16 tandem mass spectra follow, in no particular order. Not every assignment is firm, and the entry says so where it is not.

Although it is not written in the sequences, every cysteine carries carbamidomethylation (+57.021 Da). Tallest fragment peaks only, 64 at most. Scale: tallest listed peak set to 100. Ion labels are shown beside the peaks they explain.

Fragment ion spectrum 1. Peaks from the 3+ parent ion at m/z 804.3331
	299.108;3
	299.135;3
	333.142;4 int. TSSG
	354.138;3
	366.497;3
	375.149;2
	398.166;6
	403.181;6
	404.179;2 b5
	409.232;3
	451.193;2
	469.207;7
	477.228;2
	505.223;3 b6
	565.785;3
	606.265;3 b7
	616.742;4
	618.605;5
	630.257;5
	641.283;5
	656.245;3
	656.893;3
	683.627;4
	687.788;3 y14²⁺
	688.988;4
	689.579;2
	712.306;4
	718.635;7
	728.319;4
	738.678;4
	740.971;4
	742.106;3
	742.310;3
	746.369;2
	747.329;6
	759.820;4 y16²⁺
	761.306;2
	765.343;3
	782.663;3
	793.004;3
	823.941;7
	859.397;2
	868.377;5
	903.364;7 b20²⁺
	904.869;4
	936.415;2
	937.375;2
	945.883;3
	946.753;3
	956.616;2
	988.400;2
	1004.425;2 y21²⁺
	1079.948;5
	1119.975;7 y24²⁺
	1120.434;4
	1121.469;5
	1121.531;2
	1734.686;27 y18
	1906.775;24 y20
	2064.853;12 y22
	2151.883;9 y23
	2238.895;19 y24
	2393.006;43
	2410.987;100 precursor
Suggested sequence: ATSSGTTASEGSSDGSGNHNEGSTGR
Assignment confidence: 90%
Competing matches: n/a
Modifications: none

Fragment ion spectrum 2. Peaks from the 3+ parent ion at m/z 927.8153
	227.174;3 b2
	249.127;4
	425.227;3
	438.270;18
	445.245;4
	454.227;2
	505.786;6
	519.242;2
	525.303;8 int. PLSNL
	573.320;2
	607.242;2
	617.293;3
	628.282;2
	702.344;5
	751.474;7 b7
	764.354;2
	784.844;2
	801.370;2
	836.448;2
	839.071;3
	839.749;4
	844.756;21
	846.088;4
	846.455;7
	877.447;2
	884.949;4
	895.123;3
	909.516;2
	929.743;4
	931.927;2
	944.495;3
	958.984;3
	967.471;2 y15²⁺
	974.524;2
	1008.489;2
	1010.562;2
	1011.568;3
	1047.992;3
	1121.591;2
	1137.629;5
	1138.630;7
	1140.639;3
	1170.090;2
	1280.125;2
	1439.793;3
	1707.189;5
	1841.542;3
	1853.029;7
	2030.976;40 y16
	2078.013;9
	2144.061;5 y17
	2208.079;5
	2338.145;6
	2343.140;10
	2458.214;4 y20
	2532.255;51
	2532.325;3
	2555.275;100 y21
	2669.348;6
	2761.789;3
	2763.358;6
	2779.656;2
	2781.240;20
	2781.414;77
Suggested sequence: ILPLSNLPPLHYLDQQNQNCLYK
Assignment confidence: 60%
Competing matches: n/a

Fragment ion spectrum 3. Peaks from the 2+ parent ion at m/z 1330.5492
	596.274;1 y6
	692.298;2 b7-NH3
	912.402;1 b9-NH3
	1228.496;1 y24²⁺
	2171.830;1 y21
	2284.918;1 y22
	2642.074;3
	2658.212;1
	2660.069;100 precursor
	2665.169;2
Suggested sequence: GFGNLGYGYGCGCGFGGYGYGSGYGR
Assignment confidence: 60%
Competing matches: n/a

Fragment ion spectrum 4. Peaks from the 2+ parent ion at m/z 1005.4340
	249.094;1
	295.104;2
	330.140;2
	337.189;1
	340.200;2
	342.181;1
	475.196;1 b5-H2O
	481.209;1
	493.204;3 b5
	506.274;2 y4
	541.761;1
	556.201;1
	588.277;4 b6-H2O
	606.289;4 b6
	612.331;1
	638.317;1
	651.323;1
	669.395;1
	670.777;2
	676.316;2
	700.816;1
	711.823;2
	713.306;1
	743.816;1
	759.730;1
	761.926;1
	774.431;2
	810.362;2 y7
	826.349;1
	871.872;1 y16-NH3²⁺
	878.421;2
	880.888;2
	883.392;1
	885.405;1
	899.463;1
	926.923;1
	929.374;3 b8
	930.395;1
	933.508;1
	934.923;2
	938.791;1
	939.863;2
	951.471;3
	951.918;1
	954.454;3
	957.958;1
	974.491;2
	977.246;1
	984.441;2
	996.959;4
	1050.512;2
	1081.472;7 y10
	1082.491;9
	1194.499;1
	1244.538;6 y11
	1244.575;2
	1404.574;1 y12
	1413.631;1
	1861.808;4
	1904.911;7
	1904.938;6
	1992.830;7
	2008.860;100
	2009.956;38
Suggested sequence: SYGGQLCYPSSCGSSFPR
Assignment confidence: 90%
Competing matches: n/a
Modifications: only the fixed ones

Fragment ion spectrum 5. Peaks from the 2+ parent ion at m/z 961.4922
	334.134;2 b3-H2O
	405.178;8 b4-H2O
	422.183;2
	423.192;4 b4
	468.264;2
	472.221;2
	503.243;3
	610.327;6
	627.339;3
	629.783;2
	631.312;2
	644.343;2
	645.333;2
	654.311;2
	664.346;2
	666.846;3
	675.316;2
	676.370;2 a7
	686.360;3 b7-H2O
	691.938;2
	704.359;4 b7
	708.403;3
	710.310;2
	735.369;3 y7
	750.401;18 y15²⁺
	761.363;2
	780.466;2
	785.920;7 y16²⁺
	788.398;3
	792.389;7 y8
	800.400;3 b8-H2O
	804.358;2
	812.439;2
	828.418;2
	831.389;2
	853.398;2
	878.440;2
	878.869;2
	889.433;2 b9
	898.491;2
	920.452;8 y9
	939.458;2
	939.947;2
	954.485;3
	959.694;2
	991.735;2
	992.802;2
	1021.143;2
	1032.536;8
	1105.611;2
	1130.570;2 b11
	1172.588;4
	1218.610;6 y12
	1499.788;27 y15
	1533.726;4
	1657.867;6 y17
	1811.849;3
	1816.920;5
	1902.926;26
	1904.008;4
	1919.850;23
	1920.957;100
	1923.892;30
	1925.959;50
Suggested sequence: TYSAPAINAIQGGAFESPK
Assignment confidence: 90%
Competing matches: n/a
Modifications: none

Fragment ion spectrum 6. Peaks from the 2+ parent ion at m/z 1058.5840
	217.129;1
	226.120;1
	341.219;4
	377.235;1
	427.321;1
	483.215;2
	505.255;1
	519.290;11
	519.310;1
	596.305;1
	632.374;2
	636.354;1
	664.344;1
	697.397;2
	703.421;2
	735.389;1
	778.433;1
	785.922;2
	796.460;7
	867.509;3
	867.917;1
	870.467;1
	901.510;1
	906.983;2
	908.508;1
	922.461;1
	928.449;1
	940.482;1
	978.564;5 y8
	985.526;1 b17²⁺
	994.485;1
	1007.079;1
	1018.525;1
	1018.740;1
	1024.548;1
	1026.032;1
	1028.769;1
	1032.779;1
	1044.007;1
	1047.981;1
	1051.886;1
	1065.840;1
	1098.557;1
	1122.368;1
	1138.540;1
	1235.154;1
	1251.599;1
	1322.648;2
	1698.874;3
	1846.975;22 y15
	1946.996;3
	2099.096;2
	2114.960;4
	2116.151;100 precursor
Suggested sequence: IGVPQEQLCLPLHILEEK
Assignment confidence: 60%
Competing matches: n/a

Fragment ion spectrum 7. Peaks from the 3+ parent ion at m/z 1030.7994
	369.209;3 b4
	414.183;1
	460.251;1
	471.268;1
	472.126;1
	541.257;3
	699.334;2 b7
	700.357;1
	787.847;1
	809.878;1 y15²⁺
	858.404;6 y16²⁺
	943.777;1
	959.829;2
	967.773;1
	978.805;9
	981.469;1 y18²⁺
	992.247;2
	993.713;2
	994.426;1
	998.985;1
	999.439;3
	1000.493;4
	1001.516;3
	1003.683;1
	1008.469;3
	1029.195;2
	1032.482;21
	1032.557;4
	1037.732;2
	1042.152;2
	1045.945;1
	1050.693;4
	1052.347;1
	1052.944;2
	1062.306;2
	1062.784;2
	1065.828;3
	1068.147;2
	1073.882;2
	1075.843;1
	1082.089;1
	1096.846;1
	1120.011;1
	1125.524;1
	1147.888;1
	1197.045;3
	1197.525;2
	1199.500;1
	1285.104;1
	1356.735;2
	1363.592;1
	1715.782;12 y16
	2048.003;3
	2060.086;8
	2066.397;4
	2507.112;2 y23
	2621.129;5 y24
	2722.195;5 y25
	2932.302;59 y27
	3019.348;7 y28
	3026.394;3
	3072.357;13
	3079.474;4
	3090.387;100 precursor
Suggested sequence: ASPITNDGEDEFVPSDGLDKDEYAFSSGK
Assignment confidence: 90%
Competing matches: n/a
Modifications: none

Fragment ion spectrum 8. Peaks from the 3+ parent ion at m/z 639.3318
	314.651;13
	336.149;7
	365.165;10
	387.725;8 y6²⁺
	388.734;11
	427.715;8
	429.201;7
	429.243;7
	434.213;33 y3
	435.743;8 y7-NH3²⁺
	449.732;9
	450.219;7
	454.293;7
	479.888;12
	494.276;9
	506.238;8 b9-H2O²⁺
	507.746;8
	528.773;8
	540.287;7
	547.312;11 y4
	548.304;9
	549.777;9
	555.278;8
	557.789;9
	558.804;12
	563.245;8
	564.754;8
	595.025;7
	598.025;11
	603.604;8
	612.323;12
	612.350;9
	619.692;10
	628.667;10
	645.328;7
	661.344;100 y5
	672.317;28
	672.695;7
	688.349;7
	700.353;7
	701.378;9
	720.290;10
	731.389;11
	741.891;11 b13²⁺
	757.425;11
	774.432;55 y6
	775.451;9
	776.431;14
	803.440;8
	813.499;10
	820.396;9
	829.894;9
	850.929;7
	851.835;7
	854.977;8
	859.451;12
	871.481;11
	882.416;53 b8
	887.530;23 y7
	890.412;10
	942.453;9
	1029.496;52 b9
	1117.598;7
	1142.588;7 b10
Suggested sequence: SILCHDGVFILNLVCR
Assignment confidence: 90%
Competing matches: n/a
Modifications: only the fixed ones

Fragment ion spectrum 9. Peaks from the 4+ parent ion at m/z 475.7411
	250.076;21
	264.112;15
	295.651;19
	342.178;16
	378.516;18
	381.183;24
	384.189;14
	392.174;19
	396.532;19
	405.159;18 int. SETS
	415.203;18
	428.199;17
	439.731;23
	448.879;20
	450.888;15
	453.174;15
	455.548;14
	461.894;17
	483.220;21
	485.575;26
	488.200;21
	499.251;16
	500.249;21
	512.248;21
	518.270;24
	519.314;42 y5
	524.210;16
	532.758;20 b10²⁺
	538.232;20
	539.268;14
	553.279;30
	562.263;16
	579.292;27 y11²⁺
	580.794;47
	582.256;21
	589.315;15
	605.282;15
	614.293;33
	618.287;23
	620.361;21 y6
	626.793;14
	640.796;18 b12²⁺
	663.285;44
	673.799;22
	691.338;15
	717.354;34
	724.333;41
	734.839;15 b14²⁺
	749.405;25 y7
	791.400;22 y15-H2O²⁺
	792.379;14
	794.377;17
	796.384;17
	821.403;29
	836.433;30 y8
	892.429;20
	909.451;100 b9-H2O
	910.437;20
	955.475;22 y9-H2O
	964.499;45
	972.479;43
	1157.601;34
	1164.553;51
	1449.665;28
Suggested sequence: DKGEQGKPSHSETSLATK
Assignment confidence: 90%
Competing matches: n/a
Modifications: none

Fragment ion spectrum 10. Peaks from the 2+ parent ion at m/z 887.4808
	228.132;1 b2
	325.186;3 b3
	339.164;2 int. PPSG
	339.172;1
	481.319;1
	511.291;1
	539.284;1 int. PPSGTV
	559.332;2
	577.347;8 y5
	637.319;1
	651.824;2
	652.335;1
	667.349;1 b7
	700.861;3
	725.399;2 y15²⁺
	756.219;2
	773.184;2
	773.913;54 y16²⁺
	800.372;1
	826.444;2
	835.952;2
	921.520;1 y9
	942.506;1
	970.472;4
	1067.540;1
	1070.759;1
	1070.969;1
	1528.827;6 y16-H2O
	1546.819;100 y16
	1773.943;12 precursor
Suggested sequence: NLPPSGTVSSSGIPPHVK
Assignment confidence: 90%
Competing matches: n/a
Modifications: none

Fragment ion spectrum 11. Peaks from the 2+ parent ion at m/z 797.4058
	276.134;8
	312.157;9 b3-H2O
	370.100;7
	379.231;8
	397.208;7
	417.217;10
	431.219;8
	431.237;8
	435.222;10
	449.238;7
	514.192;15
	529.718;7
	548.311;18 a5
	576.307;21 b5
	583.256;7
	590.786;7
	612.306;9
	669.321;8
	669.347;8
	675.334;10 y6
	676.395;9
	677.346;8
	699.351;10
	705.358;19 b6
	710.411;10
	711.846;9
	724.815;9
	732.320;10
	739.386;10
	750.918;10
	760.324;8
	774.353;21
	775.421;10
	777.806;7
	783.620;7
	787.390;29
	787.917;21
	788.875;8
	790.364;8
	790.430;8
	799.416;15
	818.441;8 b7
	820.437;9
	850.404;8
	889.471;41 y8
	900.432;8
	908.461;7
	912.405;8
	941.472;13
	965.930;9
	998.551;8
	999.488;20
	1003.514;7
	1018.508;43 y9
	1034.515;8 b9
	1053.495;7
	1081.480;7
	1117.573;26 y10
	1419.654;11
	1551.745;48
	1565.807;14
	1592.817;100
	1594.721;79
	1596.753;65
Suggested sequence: LESFVELTDVANEK
Assignment confidence: 90%
Competing matches: n/a
Modifications: none

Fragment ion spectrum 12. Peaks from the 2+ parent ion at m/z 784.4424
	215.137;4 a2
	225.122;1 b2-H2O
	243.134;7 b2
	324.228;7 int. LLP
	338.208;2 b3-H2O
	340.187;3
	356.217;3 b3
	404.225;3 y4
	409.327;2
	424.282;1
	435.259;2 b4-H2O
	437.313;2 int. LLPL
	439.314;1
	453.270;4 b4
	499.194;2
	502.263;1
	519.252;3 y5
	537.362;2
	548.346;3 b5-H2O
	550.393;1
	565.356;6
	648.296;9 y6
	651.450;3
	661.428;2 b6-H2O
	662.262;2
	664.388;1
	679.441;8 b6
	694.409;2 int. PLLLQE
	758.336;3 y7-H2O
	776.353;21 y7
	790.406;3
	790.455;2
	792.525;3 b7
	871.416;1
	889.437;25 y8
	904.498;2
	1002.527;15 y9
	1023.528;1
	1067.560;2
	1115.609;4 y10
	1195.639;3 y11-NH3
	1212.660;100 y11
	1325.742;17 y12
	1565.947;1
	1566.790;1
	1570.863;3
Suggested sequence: ELLPLLLQEDTAGR
Assignment confidence: 99%
Competing matches: n/a
Modifications: none

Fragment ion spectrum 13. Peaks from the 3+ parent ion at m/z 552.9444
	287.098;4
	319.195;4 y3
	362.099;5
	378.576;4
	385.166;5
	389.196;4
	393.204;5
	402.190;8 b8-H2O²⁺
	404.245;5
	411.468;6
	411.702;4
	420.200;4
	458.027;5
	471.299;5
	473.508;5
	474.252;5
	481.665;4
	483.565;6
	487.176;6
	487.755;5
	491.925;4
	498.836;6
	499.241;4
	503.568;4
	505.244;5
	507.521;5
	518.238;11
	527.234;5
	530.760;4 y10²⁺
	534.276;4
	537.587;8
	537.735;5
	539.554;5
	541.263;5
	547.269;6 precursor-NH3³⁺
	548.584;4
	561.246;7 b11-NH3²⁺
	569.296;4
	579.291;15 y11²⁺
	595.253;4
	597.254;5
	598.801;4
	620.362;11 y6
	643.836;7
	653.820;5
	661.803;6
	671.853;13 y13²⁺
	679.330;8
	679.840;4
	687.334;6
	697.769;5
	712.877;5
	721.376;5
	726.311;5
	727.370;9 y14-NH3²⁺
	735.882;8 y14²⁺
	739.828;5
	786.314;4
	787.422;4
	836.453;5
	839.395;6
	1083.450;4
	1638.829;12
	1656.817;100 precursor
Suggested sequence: GEQGKPSHSETSLATK
Assignment confidence: 90%
Competing matches: n/a
Modifications: none

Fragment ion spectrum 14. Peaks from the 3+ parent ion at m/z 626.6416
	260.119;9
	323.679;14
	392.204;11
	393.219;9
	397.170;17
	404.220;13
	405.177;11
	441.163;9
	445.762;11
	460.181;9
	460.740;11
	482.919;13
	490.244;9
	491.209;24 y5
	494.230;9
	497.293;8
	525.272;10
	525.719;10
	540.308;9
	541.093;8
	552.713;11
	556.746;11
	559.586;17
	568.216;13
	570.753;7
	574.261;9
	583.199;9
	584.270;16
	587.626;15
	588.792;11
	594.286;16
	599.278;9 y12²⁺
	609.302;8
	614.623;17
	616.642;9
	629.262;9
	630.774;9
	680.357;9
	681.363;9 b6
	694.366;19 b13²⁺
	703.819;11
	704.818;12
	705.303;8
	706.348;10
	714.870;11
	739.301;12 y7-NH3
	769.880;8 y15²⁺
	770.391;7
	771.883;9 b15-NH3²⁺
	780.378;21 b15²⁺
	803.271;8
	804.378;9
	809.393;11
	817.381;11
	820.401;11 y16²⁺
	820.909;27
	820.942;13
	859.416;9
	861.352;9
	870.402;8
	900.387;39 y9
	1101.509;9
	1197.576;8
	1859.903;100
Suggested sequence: THTVNKPTVGSQHGDGDK
Assignment confidence: 90%
Competing matches: n/a
Modifications: none

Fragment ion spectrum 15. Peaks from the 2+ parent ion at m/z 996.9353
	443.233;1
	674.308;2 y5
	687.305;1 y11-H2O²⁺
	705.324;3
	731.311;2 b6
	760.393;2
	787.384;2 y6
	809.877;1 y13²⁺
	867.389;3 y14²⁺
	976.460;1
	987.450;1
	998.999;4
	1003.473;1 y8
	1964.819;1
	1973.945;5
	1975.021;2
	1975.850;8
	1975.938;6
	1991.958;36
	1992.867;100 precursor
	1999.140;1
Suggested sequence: CVDINECVTDLHTCTR
Assignment confidence: 90%
Competing matches: n/a
Modifications: only the fixed ones

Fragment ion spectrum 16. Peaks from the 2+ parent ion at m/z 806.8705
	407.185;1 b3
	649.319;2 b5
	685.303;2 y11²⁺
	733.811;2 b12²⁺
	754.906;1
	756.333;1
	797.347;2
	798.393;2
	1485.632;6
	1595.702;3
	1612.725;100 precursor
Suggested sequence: KDYLEGCGREEEK
Assignment confidence: 90%
Competing matches: n/a
Modifications: only the fixed ones

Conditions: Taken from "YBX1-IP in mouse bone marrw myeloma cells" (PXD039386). The biological source of the sample is Mus musculus. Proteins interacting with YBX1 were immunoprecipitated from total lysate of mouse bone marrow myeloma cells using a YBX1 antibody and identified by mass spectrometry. Recorded for this sample: material: bone marrow myeloma cells; treatment: immunoprecipitation with anti-YBX1 antibody; extract: YBX1 immunoprecipitate, in-gel trypsin digest. Protease: trypsin. Acquired on Q Exactive HF with CID.